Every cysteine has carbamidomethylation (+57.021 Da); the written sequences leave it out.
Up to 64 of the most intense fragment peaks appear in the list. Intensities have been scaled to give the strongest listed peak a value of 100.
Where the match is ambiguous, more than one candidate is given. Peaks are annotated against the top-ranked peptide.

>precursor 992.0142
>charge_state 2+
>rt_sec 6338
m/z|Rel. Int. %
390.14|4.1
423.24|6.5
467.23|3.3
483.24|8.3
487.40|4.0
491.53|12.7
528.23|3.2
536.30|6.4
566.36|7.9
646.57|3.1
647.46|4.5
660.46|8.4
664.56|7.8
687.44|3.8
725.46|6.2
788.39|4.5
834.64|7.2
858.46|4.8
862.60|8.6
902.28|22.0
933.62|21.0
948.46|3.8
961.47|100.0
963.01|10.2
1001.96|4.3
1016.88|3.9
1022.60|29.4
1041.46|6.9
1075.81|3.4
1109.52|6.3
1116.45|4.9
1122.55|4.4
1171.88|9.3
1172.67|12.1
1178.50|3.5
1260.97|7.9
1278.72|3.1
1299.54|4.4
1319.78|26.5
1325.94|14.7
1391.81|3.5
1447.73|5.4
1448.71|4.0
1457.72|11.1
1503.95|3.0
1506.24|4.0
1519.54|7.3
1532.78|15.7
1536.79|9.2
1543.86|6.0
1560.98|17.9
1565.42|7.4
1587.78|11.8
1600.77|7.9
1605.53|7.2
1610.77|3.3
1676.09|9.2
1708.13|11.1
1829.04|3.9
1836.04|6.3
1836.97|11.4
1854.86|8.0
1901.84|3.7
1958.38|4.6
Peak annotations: 961.47 is b9 | 1022.60 is y8 | 1319.78 is b12 | 933.62 is a9 | 1560.98 is b14 | 1325.94 is y11 | 1172.67 is b11 | 1836.97 is b16 | 1708.13 is b15 | 1536.79 is y14 | 1676.09 is y15-NH3 | 862.60 is b8 | 660.46 is b12++ | 664.56 is y5 | 423.24 is y3 | 536.30 is y4 | 1543.86 is b14-NH3 | 1447.73 is b13 | 647.46 is y5-NH3 | 1448.71 is b13 isotope | 687.44 is a7 | 646.57 is y5-H2O
Assignment: [+27.9949]-YVRPGGGFVPNFQLFEK
Estimated probability: 85%
Modifications: formylation on the N-terminus | Chemical formula: C95H135N23O24 | Mass error: +4.4 ppm | Bonds covered: 10 of 16 | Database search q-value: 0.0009 | Stretches of unproven order: Y1-R3, P4-G6, G7-F8, P10-N11

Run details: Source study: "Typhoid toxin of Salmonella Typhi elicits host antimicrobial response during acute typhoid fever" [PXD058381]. Biological source: Homo sapiens. Plasma immunodepleted of 14 abundant proteins (MARS-14), acetone precipitated, S-Trap trypsin digestion; nanoLC (125 min gradient, C18) on Orbitrap Elite, label-free quantification with MaxQuant. Conditions of this sample: material: blood plasma, immunodepleted of 14 abundant proteins. Digested with trypsin. Instrument used: LTQ Orbitrap Elite. Fragmentation used: CID. The fragment scans are low resolution (about ±0.5 m/z).